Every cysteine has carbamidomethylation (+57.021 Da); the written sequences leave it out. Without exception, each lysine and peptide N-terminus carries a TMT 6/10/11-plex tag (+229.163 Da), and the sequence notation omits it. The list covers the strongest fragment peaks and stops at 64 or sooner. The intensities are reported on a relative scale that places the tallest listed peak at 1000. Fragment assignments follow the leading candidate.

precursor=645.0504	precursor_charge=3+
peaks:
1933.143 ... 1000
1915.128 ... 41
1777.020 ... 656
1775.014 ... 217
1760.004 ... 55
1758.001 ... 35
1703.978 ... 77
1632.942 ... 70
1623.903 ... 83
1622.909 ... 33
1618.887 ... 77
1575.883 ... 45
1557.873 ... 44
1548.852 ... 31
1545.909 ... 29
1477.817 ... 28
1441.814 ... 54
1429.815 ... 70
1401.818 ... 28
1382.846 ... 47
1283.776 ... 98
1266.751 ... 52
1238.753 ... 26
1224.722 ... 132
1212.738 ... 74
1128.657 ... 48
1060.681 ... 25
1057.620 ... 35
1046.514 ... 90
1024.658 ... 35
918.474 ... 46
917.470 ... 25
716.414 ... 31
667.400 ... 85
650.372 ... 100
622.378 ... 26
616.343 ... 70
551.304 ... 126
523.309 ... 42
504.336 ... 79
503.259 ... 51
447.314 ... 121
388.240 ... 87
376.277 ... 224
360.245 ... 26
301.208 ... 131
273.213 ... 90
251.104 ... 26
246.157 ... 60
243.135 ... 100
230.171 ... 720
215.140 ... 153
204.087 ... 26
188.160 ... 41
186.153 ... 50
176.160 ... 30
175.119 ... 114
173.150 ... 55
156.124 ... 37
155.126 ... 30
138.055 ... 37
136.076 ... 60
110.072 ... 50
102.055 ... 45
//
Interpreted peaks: 136.08 [immonium Y] | 230.17 [tag ion] | 273.21 [a1] | 301.21 [b1] | 360.25 [a2] | 376.28 [y1] | 388.24 [b2] | 504.34 [y2] | 523.31 [a3] | 551.30 [b3] | 622.38 [a4] | 650.37 [b4] | 667.40 [y3] | 1024.66 [y4] | 1212.74 [y6] | 1238.75 [a8] | 1266.75 [b8] | 1283.78 [y7] | 1382.85 [y8] | 1401.82 [a9] | 1429.82 [b9] | 1545.91 [y9] | 1557.87 [b10] | 1632.94 [y10] | 1933.14 [parent]
Shortlist:
- ASYVASTKYQK (very high, 99%)
Elemental formula: C80[13C]12H148N17[15N]3O24
Share of listed intensity explained: 53%
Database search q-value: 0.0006
Observed mass: 1932.129 Da

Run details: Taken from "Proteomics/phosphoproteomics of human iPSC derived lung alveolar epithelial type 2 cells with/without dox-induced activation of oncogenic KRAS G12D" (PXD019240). The sample is from Homo sapiens. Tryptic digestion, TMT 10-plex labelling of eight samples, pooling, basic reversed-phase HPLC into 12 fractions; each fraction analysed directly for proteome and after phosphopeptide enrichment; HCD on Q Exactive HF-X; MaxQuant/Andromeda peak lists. Proteolysis: trypsin. The peptides were measured on Q Exactive HF-X. Processing: isotope clusters collapsed and converted to charge 1; other peaks left as measured.